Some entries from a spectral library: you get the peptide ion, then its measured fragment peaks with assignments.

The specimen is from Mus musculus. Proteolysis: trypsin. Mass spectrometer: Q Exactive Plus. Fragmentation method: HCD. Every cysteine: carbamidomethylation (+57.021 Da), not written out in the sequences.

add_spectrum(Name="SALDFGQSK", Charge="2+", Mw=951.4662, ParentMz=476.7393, mzs=[66.1295,70.0656,72.0813,74.0605,84.0448,84.0811,86.0968,87.0556,88.0396,97.7266,101.0710,102.0552,104.0530,110.0713,112.0866,120.0807,129.1020,130.0863,131.0812,136.0753,143.1178,147.1124,157.1329,159.0760,159.0912,169.0966,170.0594,175.1186,181.0965,183.1123,185.1281,201.1226,216.1345,223.1546,229.1169,234.1439,235.1070,242.1489,244.1651,251.1493,261.1245,263.1021,333.1552,345.1749,387.1853,409.2164,419.2245,426.2443,458.2685,466.2069,473.2842,496.2939,497.2855,534.2323,543.3239,566.2921,598.3293,605.2657,681.3176,701.3979,704.3315,768.4342,794.4012,814.4716], intensities=[744,2129,2698,335,961,2001,10000,555,333,296,635,724,430,2422,256,1812,1812,844,3838,1788,666,1328,1016,2444,462,293,297,1433,305,1022,731,1089,269,703,622,1121,331,747,382,609,318,338,227,297,238,340,960,869,264,597,462,213,589,288,229,2385,1569,406,2622,751,249,732,1382,422], assignment=["","","","","imm(Q-NH3)","imm(K-NH3)","imm(L/I)","","imm(D)","","imm(Q)","","","","","imm(F)","y1-H2O","y1-NH3","a2","","","y1","AL-CO internal","b2","","","","","","","AL internal","LD-CO internal","y2-H2O","","LD internal","y2","DF-CO internal","","a3","","","DF internal","FGQ internal","y3-NH3","b4","","y4","","","","","","","","","y5","","","y6","","","","y7",""])
Posterior probability: 99%

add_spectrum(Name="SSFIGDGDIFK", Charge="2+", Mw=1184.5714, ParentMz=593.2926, mzs=[84.0448,84.0812,86.0969,101.0712,102.0553,110.0714,113.0710,120.0809,129.0657,129.1022,130.0862,136.0757,147.0764,147.1125,157.1330,159.0912,173.1284,175.0711,175.1188,187.0710,187.0867,197.1281,199.1807,201.1228,207.1127,215.1387,225.1232,233.1646,243.1331,260.1387,276.1013,288.1337,294.1800,304.1288,322.1377,345.1042,355.0690,387.2000,402.2457,406.6666,407.2692,411.1864,449.2092,458.1879,528.7554,531.2871,577.7958,579.3129,585.2726,586.2752,610.3291,644.3720,698.3601,699.3608,707.3813,751.3607,757.4526,797.4271,798.4296,814.4780,864.4460,896.4943,897.4974,943.5192], intensities=[1177,1389,7090,551,1852,1400,618,10000,1240,1661,508,2271,829,1487,801,557,1131,638,1687,801,616,1981,532,617,524,3193,916,1901,810,1118,1677,1868,1641,3284,710,596,1192,635,791,569,612,637,496,617,1240,1619,611,1057,800,807,964,2458,811,894,734,5220,484,798,1375,2419,1887,674,1637,2157], assignment=["","imm(K-NH3)","imm(L/I)","","","","","imm(F)","","y1-H2O","y1-NH3","","a2","y1","","","","b2","","","","","","","","","","","","","","","y2","b3-H2O","b3","GDGD internal","","","","","y3","","","","","","","y5","","","","","","","","y7","","","","","y8","","",""])
Posterior probability: 99%

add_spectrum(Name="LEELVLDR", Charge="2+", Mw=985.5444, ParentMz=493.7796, mzs=[70.0657,72.0813,74.0605,84.0448,84.0812,86.0968,87.0556,101.0712,102.0551,104.0530,110.0714,120.0807,129.1021,130.0860,136.0754,147.1124,157.0969,157.1332,158.0913,159.0911,170.0599,173.1281,175.1186,180.1015,185.1281,185.1645,196.1441,197.1282,201.1227,207.1119,215.1385,224.1387,234.1230,235.1065,235.1436,243.1333,248.1602,253.0954,259.0917,273.1186,274.1184,290.1452,303.2148,354.1655,372.1755,386.2031,400.2302,403.2296,435.2189,477.2407,502.2973,541.2961,576.3112,582.2869,615.3807,723.4028,726.4138,744.4231,752.3926,763.4044,777.3716,839.4271,855.4537,873.4655], intensities=[1549,3967,553,573,809,10000,318,316,765,272,1028,4082,2163,515,2369,715,408,524,248,421,240,436,2729,512,245,306,634,462,341,689,4045,271,241,430,1316,2715,273,332,338,318,239,505,315,250,1019,275,504,1453,307,666,1816,569,291,561,1770,794,497,3840,401,378,410,326,260,1139], assignment=["","imm(V)","","imm(E-H2O)","","imm(L/I)","","","imm(E)","","","","","","","","","","y1-NH3","","","","y1","","","","","","","","a2","","","","","b2","","","EE internal","y2-NH3","","y2","","b3-H2O","b3","y3-NH3","","y3","","","y4","","","","y5","","y6-H2O","y6","","","","","y7-H2O","y7"])
Posterior probability: 99%